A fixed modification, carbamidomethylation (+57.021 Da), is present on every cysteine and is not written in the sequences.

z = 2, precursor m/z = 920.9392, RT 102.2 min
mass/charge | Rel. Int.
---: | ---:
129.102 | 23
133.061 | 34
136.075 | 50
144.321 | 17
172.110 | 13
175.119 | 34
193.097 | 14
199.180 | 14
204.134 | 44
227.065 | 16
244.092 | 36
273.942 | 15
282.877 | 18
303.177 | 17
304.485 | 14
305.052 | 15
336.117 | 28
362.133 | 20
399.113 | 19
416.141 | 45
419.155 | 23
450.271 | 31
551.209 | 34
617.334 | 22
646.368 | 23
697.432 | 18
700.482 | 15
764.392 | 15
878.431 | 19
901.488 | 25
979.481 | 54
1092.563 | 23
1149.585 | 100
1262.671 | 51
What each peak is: y2 (204.134), y4 (450.271), y7 (764.392), y8 (878.431), y9 (979.481), y10 (1092.563), y11 (1149.585), y12 (1262.671), b2 (244.092), b4 (416.141), y1-18 (129.102), b2-17 (227.065), b4-17 (399.113), internal-DGY (336.117), immonium Y (136.075)
Best candidate: DQDGYLGITNENAFVGK
Assignment confidence: near certain
Other contenders: none
Calculated mass: 1839.8639 Da
Precursor mass error: -0.0 ppm
Intensity explained: 59%
Protein: Carbonic anhydrase 6 (CA6, A0A671TLP4)
Observed mass: 1839.864 Da
Stretches of unproven order: D1-Q2, D3-G4, E11-A13, F14-V15, G16-K17

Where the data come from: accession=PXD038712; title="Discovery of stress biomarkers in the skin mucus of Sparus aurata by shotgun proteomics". Source organism: Sparus aurata. Sample details: material: skin mucus; treatment: hypoxia. The protease used was trypsin. The spectra were recorded on Q Exactive.